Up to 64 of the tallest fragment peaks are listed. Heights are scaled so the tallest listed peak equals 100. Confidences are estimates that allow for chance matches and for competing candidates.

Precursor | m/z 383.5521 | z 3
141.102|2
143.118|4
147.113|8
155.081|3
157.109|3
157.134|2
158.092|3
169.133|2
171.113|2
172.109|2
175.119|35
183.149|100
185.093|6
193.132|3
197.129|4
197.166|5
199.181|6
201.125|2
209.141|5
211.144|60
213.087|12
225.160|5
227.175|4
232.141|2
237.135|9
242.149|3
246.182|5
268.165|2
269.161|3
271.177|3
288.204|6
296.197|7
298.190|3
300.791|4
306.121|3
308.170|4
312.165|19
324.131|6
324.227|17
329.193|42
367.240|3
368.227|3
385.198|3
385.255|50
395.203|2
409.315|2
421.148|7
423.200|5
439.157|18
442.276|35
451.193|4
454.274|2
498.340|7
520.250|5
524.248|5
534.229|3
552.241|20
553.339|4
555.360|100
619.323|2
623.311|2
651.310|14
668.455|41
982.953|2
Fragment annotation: y1 (175.119); y2 (288.204); y3 (385.255); y3^2+ (193.132); y4 (498.340); b2 (324.131); b3 (439.157); b4 (552.241); b5 (651.310); y1-H2O (157.109); y1-NH3 (158.092); y2-NH3 (271.177); y3-NH3 (368.227); b2-H2O (306.121); b3-H2O (421.148); b4-H2O (534.229); a4 (524.248); a5 (623.311); int LPI (324.227); int H[Carbamidomethyl]DL (423.200)
Sequences that fit: {"EH[Carbamidomethyl]DLVLPIR": "leaning, 65%", "[Carbamidomethyl]-EHDLVLPIR": "doubtful, 5%"}
Same sequence; the site is what is uncertain.

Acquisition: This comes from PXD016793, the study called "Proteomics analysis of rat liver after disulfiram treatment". The sample was obtained from Rattus norvegicus. Liver homogenized in sodium deoxycholate buffer, reduced/alkylated (TCEP, chloroacetamide), trypsin digested, SDB-RPS StageTip cleanup; nanoLC C18 120 min gradient, Q Exactive HF-X DDA top20 HCD positive mode; MaxQuant LFQ. Sample conditions: strain: Sprague-Dawley; material: liver; treatment: none (standard diet alone); dose: 0 mg/kg body weight; medium: standard diet; time: 12 weeks. Enzymatic digestion was performed using trypsin. Peptides were fragmented with HCD.